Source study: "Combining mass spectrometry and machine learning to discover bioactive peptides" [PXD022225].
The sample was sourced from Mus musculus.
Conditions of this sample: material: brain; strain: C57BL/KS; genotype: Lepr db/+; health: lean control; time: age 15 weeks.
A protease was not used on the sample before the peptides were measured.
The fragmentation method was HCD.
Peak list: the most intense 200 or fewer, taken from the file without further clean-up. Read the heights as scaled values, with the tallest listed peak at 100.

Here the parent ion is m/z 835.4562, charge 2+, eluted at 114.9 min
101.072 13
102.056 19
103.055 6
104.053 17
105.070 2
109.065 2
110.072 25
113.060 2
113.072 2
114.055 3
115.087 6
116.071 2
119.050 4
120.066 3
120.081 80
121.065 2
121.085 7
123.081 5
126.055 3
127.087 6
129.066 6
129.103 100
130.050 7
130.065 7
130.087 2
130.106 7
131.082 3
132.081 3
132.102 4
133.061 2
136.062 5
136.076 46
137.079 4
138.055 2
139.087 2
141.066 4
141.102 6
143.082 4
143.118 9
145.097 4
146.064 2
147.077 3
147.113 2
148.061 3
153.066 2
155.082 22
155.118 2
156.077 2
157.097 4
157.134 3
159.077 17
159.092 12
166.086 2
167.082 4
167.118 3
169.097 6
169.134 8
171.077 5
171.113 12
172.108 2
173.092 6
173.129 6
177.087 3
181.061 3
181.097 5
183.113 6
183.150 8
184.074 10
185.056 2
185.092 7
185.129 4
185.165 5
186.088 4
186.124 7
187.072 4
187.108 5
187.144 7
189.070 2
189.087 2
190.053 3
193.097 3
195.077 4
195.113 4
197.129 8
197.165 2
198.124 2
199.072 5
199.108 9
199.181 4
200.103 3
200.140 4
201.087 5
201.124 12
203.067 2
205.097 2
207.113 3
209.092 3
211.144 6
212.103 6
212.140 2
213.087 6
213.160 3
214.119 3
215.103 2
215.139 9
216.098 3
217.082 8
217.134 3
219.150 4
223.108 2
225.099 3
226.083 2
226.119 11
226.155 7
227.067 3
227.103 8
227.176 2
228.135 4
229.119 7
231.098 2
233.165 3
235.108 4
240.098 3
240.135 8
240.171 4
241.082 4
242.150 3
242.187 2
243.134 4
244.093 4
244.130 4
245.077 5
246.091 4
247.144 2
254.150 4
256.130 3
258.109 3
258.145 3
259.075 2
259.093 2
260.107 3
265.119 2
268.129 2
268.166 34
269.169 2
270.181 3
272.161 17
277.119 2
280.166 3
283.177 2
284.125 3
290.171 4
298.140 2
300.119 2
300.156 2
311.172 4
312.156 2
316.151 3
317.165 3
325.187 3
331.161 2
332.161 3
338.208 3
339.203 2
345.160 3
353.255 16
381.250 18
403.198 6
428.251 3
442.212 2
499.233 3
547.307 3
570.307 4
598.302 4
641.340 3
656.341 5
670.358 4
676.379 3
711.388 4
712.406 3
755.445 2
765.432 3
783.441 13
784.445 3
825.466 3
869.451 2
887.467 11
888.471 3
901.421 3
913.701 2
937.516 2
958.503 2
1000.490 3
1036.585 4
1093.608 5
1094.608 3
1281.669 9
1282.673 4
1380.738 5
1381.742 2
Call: PGLIPSFAPGVGMGVLGT
Reliability: very high, 99%
Runners-up: -
Modifications: none | Elemental formula: C77H124N18O21S | Share of listed intensity explained: 34% | Bonds covered: 12 of 17 | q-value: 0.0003 | Source protein: Ubiquilin-2 (Ubqln2, Q9QZM0) | Position in protein: 484-501
Fragment matches: y1-H2O 102.056 | Imm-M 104.053 | y1 120.066 | Imm-F 120.081 | Imm-F isotope 121.085 | a2 127.087 | b2 155.082 | y2-H2O 159.077 | y2 177.087 | internal GVG 214.119 | internal APG 226.119 | a3 240.171 | internal GMG 246.091 | internal PGV 254.150 | b3 268.166 | b3 isotope 269.169 | internal GVL 270.181 | y3-H2O 272.161 | y3 290.171 | internal PGVG 311.172 | internal APGV 325.187 | internal PSF 332.161 | internal GVGM 345.160 | a4 353.255 | b4 381.250 | internal PSFA 403.198 | y5-H2O 428.251 | internal PGVGM 442.212 | internal PGVGMG 499.233 | b7 712.406 | a8 755.445 | b8-H2O 765.432 | b8 783.441 | b8 isotope 784.445 | y10-H2O 869.451 | y10 887.467 | y10 isotope 888.471 | b10 937.516 | y11 958.503 | b11 1036.585 | b12 1093.608 | b12 isotope 1094.608 | b14 1281.669 | b14 isotope 1282.673 | b15 1380.738 | b15 isotope 1381.742